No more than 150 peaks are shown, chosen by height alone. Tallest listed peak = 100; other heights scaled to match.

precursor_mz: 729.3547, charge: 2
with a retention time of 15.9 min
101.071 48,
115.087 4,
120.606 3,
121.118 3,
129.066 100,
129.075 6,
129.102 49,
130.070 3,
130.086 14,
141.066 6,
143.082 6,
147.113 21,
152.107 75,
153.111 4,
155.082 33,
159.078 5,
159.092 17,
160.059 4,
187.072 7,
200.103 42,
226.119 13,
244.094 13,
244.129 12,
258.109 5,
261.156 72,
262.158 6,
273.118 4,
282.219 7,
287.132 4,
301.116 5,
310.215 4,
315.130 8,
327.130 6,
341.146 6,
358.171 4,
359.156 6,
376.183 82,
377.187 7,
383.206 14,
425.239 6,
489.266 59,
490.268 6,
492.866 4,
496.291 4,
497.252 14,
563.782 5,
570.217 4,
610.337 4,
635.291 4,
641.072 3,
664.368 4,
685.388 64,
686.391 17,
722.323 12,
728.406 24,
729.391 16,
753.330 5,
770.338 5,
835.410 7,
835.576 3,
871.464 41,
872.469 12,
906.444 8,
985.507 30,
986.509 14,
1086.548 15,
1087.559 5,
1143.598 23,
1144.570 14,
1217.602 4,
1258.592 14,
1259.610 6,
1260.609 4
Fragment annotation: 147.113 (y1 +K); 261.156 (y2 +N); 376.183 (y3 +D); 489.266 (y4 +I); 685.388 (y5 +K[+68.0262]); 871.464 (y6 +W); 985.507 (y7 +N); 1086.548 (y8 +T); 129.066 (b2 +GA); 200.103 (b3 +A); 315.130 (b4 +D); 129.102 (y1-H2O); 130.086 (y1-NH3); 244.129 (y2-NH3); 358.171 (y3-H2O); 359.156 (y3-NH3); 563.782 (y9-NH3^2); 570.217 (b7-NH3); 101.071 (a2); 115.087 (int AA-CO); 141.066 (int GT-H2O); 143.082 (int AA); 159.078 (int GT); 187.072 (int AD); 244.094 (int ADG); 258.109 (int AAD); 273.118 (int GTN); 282.219 (int K[+68.0262]I-CO); 310.215 (int K[+68.0262]I); 383.206 (int WK[+68.0262]); 425.239 (int K[+68.0262]ID); 496.291 (int WK[+68.0262]I); 497.252 (int NWK[+68.0262]); 610.337 (int NWK[+68.0262]I); 159.092 (immonium W); 130.070 (b2+i); 262.158 (y2+i); 377.187 (y3+i); 490.268 (y4+i); 686.391 (y5+i); 872.469 (y6+i); 986.509 (y7+i); 1087.559 (y8+i)
ID: GAADGTNWK[+68.0262]IDNK
Confidence in the match: confident, 99%
Modified residues: crotonylation on K9 | Chemical formula: C63H96N18O22 | Mass error: +0.1 ppm | Matched intensity: 73% | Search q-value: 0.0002

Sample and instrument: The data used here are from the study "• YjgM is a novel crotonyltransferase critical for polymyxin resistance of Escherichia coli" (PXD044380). Sample from Escherichia coli. The sample: material: whole-cell protein; genotype: wild type; extract: crotonyl-lysine peptide enrichment. Digestion enzyme: trypsin. Instrument used: Q Exactive. Fragmentation used: HCD.